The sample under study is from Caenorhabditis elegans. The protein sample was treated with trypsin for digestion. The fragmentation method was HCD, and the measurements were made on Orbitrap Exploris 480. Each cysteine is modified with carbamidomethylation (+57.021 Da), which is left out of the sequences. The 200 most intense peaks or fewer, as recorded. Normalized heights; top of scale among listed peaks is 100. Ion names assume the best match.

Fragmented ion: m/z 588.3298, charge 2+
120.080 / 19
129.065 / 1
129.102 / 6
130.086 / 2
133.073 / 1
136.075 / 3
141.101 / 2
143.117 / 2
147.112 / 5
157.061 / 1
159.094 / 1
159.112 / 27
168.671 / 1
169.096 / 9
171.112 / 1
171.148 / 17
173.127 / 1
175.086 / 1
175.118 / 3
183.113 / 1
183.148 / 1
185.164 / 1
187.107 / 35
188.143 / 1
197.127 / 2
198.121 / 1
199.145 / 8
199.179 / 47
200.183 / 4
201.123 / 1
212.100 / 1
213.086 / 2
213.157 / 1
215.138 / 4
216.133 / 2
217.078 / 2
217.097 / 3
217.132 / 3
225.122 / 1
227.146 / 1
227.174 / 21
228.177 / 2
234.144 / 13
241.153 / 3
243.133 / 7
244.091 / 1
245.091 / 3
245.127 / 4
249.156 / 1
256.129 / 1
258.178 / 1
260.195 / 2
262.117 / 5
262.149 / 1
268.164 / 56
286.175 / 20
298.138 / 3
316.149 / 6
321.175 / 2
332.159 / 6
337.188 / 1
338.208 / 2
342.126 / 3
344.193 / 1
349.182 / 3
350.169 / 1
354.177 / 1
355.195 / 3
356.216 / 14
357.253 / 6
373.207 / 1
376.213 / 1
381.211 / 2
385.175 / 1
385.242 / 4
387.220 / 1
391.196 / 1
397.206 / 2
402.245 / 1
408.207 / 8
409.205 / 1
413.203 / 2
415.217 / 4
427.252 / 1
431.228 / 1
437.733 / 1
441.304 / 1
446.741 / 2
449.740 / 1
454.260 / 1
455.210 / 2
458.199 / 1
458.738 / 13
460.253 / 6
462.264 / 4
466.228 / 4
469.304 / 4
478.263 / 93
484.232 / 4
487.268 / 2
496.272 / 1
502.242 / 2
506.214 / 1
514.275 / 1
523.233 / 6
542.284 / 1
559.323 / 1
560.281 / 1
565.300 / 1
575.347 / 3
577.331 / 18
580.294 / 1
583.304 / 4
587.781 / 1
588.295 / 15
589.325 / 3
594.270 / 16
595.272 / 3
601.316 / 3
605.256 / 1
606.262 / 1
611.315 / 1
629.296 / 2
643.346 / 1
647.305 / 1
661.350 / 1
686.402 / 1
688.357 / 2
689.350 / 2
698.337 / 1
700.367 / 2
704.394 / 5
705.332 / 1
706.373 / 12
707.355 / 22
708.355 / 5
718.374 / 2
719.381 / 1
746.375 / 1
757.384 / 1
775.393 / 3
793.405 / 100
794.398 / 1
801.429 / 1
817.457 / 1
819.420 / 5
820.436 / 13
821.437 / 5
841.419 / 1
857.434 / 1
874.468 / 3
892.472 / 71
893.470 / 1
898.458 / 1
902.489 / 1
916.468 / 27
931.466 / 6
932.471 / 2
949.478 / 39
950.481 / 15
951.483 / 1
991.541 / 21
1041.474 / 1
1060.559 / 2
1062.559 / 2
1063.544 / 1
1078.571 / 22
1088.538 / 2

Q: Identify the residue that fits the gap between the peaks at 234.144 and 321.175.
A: The step is 87.031; serine (S) has residue mass 87.032 and matches it.

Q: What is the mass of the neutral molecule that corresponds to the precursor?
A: 1174.645 Da, the result of (m/z minus 1.00728) times 2.

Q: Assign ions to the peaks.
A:
y1 +K	147.112
y2 +S	234.144
y3 +S	321.175
y4 +S	408.207
y5 +D	523.233
y5(2+)	262.117
y6 +A	594.270
y7 +L	707.355
y7(2+)	354.177
y8 +I	820.436
y9 +E	949.478
y10 +I	1062.559
b2 +LI	227.174
b3 +E	356.216
b4 +I	469.304
y1-H2O	129.102
y1-NH3	130.086
y2-H2O	216.133
y9-H2O	931.466
b3-H2O	338.208
a2	199.179
a4	441.304
internal EILA	427.252
a2 iso1	200.183
b2 iso1	228.177
y6 iso1	595.272
y7 iso1	708.355
y8 iso1	821.437
y9-H2O iso1	932.471
y9 iso1	950.481
y9 iso2	951.483

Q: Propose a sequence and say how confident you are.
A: LIEILADSSSK
Chance of being right: 0.99

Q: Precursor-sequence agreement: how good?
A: By calculation the m/z is 588.3295, which means an error of +0.4 ppm.

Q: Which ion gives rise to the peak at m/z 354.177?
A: m/z 354.177 is identified as y7(2+), representing the last 7 residues (LADSSSK), charge 2+.

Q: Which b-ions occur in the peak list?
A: b2, b3 and b4.

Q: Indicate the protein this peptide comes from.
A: TOG domain-containing protein (gcn-1, B3CJ34), residues 1512 to 1522.